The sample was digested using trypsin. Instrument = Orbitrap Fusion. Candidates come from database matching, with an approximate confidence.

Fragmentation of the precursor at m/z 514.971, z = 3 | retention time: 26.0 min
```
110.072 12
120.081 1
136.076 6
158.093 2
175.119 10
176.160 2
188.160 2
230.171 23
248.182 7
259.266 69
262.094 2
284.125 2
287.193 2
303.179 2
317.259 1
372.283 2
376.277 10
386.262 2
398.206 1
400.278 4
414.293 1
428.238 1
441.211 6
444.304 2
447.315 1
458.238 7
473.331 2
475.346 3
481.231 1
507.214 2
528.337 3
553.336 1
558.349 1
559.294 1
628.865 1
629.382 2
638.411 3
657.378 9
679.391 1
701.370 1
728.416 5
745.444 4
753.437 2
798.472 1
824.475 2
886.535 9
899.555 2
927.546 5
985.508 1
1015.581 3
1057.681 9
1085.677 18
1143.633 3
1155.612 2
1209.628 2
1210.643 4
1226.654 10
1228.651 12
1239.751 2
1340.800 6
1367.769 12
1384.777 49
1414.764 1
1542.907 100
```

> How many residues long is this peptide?
It contains 10 residues.

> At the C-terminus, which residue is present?
That is arginine (R).

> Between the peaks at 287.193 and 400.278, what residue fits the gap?
For a gap of 113.085, the match is leucine or isoleucine (L/I), with residue mass 113.084.

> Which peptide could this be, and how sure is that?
{"[+229.1629]-GLQEAK[+229.1629]PGER": "99%"}

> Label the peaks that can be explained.
y1 175.119 | y4 458.238 | y6 886.535 | y7 1015.581 | y8 1143.633 | y9++ 628.865 | b1 287.193 | b2 400.278 | b3 528.337 | b4 657.378 | b5 728.416 | b6 1085.677 | b8 1239.751 | y1-NH3 158.093 | y4-NH3 441.211 | y5-NH3 798.472 | a2 372.283 | a4 629.382 | a6 1057.681 | parent 1542.907 | tag ion 230.171

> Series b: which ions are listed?
b1, b2, b3, b4, b5, b6 and b8.

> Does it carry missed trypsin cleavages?
No site was missed.

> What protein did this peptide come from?
Methionine aminopeptidase 1 (map, P19994), residues 133 to 142.